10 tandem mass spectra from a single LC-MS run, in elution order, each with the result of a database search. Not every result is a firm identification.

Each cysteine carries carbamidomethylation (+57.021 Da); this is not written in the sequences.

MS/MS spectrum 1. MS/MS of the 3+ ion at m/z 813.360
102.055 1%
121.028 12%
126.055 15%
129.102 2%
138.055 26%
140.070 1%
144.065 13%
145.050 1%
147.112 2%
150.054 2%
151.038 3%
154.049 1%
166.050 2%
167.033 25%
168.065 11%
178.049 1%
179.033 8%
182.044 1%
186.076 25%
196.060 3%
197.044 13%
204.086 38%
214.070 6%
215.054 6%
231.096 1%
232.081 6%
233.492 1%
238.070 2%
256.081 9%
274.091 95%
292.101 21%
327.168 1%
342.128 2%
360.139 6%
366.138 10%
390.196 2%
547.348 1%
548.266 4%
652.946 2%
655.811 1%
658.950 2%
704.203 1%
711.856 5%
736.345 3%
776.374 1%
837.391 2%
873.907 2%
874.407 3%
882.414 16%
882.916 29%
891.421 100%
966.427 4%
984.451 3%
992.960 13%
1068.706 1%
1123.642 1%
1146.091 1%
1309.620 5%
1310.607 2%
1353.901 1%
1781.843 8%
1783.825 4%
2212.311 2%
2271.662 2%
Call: ETEITNKETSTSANEK + O-linked sugar of composition HexNAc1Hex1NeuAc1 (+656.228 Da) (site open) (probable, 90%)
Fragment ions:
  102.055 a1+
  129.102 y1-H2O+
  138.055 HexNAc fragment
  144.065 HexNAc fragment
  147.112 y1+
  168.065 HexNAc-2H2O
  186.076 HexNAc-H2O
  204.086 HexNAc
  231.096 b2+
  274.091 NeuAc-H2O
  292.101 NeuAc
  342.128 b3-H2O+
  360.139 b3+
  366.138 HexHexNAc
  390.196 y3+
  548.266 y5+
  711.856 y13++
  736.345 y7+
  776.374 y14++
  837.391 y8+
  891.421 Y0++
  966.427 y9+
  992.960 Y1++
  1309.620 y12+
  1781.843 Y0+

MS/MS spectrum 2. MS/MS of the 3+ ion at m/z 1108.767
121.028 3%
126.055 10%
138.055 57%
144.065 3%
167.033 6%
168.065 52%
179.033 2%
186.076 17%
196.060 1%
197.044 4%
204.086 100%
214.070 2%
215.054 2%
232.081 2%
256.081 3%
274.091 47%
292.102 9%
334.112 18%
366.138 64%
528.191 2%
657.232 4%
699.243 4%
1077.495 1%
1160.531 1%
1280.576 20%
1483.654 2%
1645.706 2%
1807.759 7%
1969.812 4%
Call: unassigned

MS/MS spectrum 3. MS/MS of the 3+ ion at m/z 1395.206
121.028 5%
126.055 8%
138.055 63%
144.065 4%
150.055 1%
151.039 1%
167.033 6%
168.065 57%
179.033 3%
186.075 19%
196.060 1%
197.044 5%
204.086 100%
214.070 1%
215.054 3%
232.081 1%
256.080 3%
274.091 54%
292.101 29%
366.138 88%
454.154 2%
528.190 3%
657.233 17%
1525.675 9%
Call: unidentified

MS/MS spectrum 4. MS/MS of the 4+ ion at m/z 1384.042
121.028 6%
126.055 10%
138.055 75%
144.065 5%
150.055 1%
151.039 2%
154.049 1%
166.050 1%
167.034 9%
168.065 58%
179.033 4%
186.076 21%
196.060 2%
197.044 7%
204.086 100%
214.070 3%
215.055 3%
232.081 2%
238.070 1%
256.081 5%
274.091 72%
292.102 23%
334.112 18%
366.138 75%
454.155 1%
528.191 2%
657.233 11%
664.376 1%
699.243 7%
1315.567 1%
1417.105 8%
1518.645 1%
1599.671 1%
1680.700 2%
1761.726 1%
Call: no reliable match

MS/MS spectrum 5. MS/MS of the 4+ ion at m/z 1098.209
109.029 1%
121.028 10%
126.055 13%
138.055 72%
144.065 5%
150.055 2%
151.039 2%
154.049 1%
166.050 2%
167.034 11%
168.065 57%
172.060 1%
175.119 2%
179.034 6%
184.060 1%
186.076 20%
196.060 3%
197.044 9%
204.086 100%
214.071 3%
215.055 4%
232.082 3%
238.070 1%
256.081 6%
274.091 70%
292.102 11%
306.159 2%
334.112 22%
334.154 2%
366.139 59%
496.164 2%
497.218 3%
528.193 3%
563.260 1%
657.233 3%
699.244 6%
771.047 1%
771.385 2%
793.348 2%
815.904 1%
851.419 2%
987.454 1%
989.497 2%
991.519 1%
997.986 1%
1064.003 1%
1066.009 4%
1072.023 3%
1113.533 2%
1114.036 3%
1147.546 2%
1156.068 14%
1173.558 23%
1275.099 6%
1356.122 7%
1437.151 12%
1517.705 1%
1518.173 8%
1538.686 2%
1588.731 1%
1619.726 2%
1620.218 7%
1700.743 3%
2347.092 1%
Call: IALFFCADKAN[+2245.7990]VTEEQMR at M+1 (probable, 90%)
Calculated monoisotopic mass: 4387.8228 Da | From protein: Lipocalin/cytosolic fatty-acid binding domain-containing protein (LOC100050100, A0A9L0RPN5) | Taxon: Equus caballus
Fragment ions:
  138.055 HexNAc fragment
  144.065 HexNAc fragment
  168.065 HexNAc-2H2O
  175.119 y1+
  186.076 HexNAc-H2O
  204.086 HexNAc
  274.091 NeuAc-H2O
  292.102 NeuAc
  306.159 y2+
  366.139 HexHexNAc
  528.193 Hex2HexNAc
  563.260 y4+
  657.233 HexHexNAcNeuAc
  793.348 y6+
  1072.023 Y0++
  1173.558 Y1++
  1275.099 Y2++
  1356.122 Y3++
  1437.151 Y4++
  1518.173 Y5++

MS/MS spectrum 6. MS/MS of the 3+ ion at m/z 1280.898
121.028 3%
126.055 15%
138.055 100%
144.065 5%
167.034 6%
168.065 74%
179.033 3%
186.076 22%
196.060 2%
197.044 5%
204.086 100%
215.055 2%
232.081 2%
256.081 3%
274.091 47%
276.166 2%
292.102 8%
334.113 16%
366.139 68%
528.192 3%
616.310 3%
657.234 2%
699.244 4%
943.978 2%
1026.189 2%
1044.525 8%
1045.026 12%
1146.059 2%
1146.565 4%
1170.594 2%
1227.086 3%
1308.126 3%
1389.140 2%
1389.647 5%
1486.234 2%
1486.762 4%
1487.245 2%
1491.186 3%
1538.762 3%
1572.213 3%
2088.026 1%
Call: KVCLDCPLLAPLN[+1954.7036]DTR at M+1 (probable, 90%)
Calculated monoisotopic mass: 3838.6633 Da | From protein: Alpha-2-HS-glycoprotein (AHSG, A0A5F5Q0V8) | Taxon: Equus caballus
Fragment ions:
  138.055 HexNAc fragment
  144.065 HexNAc fragment
  168.065 HexNAc-2H2O
  186.076 HexNAc-H2O
  204.086 HexNAc
  274.091 NeuAc-H2O
  276.166 y2+
  292.102 NeuAc
  366.139 HexHexNAc
  528.192 Hex2HexNAc
  616.310 b5+
  657.234 HexHexNAcNeuAc
  1044.525 Y1++
  1045.026 Y1++ isotope
  1146.059 Y2++
  1146.565 Y2++ isotope
  1170.594 b10+
  1227.086 Y3++
  1308.126 Y4++
  1389.140 Y5++
  1389.647 Y5++ isotope
  2088.026 Y1+

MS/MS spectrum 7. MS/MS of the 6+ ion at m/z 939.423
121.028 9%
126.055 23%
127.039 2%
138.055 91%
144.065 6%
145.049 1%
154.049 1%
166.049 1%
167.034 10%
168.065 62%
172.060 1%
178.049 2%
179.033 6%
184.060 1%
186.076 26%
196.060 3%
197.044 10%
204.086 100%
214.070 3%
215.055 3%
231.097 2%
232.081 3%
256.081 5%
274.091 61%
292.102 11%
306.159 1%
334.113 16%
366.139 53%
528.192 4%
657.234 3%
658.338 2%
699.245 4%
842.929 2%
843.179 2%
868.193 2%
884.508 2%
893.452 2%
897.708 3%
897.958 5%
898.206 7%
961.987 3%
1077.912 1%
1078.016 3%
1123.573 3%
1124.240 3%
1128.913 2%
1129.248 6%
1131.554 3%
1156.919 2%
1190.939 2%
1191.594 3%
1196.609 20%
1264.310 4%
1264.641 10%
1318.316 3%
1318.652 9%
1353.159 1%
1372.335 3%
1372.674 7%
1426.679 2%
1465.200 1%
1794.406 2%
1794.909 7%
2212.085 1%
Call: none found

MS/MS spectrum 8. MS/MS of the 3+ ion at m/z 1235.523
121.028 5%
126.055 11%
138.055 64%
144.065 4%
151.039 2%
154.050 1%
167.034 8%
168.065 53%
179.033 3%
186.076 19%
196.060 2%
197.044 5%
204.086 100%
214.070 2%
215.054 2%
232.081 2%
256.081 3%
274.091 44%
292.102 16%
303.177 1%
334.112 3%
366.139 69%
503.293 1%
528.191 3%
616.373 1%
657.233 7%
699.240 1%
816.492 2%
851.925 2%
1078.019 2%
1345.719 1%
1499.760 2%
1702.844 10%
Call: CVYN[+2204.7724]FSILTVQR (probable, 90%)
Calculated monoisotopic mass: 3703.5327 Da | From protein: Lipocalin/cytosolic fatty-acid binding domain-containing protein (LOC100050100, A0A9L0RPN5) | Taxon: Equus caballus
Fragment ions:
  138.055 HexNAc fragment
  144.065 HexNAc fragment
  168.065 HexNAc-2H2O
  186.076 HexNAc-H2O
  204.086 HexNAc
  274.091 NeuAc-H2O
  292.102 NeuAc
  303.177 y2+
  366.139 HexHexNAc
  503.293 y4+
  528.191 Hex2HexNAc
  616.373 y5+
  657.233 HexHexNAcNeuAc
  816.492 y7+
  851.925 Y1++
  1499.760 Y0+
  1702.844 Y1+

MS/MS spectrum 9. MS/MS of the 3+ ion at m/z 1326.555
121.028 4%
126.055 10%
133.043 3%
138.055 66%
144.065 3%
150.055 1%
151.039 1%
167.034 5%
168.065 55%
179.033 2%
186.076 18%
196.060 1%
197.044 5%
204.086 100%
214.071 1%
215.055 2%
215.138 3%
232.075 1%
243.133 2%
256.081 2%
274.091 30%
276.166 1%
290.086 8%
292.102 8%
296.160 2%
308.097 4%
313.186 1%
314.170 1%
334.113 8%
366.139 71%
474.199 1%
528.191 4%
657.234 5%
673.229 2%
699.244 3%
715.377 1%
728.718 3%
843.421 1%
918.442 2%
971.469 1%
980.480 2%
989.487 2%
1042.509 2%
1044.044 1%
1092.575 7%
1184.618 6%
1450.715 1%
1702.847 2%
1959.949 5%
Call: not identified

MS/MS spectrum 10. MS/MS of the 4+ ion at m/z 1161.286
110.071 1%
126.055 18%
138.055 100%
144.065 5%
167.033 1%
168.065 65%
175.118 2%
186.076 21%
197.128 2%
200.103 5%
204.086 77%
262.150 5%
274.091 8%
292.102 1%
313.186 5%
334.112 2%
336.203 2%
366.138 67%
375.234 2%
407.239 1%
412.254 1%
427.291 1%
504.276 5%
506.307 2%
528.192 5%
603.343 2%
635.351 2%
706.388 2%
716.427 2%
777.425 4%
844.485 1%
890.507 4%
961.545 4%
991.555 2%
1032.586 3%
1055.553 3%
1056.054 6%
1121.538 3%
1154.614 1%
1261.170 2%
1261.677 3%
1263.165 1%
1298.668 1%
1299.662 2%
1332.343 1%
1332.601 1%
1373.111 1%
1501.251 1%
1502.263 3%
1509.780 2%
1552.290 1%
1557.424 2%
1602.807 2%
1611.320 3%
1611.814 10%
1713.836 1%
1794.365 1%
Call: VVHAVEAALAAFNAQNNGSYFQLVEISR with an N-glycan of about 1623 Da, composition not settled, taking the precursor as the M+1 isotope peak (probable, 90%)
Fragment ions:
  110.071 imm H
  138.055 HexNAc fragment
  144.065 HexNAc fragment
  168.065 HexNAc-2H2O
  175.118 y1+
  186.076 HexNAc-H2O
  200.103 int AQ
  204.086 HexNAc
  262.150 y2+
  336.203 b3+
  366.138 HexHexNAc
  375.234 y3+
  407.239 b4+
  504.276 y4+
  506.307 b5+
  528.192 Hex2HexNAc
  603.343 y5+
  635.351 b6+
  706.388 b7+
  716.427 y6+
  777.425 b8+
  844.485 y7+
  890.507 b9+
  961.545 b10+
  991.555 y8+
  1032.586 b11+
  1154.614 y9+
  1298.668 y11+
  1299.662 y11+ isotope
  1509.780 Y0++
  1611.320 Y1++
  1611.814 Y1++ isotope

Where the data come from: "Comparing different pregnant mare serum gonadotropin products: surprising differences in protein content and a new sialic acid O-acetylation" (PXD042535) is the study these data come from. The sample analysed here came from Equus caballus. The sample: material: pregnant mare serum gonadotropin product; product: company D. The protease used was trypsin. The instrument used was Q Exactive.